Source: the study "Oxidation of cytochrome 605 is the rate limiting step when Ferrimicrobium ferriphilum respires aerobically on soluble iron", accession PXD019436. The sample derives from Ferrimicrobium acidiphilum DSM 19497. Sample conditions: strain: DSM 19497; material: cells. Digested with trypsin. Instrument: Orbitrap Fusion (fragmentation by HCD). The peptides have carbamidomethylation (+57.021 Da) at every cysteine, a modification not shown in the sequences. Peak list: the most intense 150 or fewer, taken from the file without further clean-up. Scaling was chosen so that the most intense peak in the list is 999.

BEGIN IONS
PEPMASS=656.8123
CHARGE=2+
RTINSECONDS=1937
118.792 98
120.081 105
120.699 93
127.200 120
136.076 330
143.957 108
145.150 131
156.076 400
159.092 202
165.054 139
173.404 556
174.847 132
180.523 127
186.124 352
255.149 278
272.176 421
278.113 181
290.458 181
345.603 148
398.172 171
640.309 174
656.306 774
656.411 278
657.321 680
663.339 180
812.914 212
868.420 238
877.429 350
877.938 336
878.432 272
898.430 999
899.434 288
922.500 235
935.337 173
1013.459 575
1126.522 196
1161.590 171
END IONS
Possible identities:
* WLDPEDVDAPR	likely
Neutral mass: 1311.610 Da
Labelled peaks: 159.092: W immonium, 255.149: y2-NH3, 272.176: y2, 898.430: y8, 899.434: y8 13C, 1013.459: y9, 1126.522: y10